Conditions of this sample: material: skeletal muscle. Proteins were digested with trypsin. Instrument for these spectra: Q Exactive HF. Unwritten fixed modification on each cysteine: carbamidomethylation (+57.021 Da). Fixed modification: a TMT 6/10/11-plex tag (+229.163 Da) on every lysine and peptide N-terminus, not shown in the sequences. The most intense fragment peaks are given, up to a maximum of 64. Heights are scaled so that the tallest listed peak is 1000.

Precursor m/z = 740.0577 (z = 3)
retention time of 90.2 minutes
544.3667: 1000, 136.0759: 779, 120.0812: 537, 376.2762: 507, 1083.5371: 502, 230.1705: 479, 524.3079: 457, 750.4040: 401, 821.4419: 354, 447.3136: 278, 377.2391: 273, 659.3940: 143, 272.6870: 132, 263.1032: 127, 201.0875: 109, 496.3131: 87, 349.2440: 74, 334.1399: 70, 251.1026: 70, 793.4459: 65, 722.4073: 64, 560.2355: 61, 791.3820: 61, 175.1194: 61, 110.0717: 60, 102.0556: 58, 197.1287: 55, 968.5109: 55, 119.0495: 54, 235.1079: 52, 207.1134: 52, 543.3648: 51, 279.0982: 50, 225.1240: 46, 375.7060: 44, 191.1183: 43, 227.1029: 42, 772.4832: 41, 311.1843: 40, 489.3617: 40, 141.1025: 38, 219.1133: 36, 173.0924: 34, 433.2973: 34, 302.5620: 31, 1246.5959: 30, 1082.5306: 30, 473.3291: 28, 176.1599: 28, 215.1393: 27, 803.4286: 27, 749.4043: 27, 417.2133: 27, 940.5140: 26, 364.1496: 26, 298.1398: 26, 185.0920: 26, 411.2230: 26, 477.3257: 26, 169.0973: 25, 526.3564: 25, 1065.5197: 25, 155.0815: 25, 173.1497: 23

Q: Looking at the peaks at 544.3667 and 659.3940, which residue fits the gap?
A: That is a gap of 115.0273, so it matches aspartate (D) (residue mass 115.0269).

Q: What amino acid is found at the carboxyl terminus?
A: Lysine (K).

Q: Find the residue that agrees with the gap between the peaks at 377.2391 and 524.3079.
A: The two peaks differ by 147.0688; this matches phenylalanine (F), residue mass 147.0684.

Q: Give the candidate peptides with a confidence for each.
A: FFPEAFDYAELDPAK (99%)

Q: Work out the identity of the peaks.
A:
376.2762,y1
447.3136,y2
544.3667,y3
272.6870,y3^2+
659.3940,y4
772.4832,y5
377.2391,b1
524.3079,b2
750.4040,b4
821.4419,b5
968.5109,b6
1083.5371,b7
1246.5959,b8
526.3564,y3-H2O
803.4286,b5-H2O
1065.5197,b7-H2O
349.2440,a1
496.3131,a2
722.4073,a4
793.4459,a5
940.5140,a6
141.1025,int PA-CO
169.0973,int PA
173.0924,int EA-CO
191.1183,int AF-CO
201.0875,int EA
207.1134,int YA-CO
219.1133,int AF
227.1029,int PE
235.1079,int YA
251.1026,int DY-CO
263.1032,int FD
279.0982,int DY
298.1398,int PEA
334.1399,int AFD
364.1496,int YAE
560.2355,int PEAFD
102.0556,imm. E
120.0812,imm. F
136.0759,imm. Y
230.1705,cleaved tag

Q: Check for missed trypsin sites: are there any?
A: None were missed.

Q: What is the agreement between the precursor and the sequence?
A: Calculated m/z: 740.0539; error: +5.1 ppm.

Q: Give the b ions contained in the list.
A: b1, b2, b4, b5, b6, b7 and b8.

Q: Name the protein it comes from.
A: Smoothelin-like protein 1 (Smtnl1, Q99LM3), residues 385 to 399.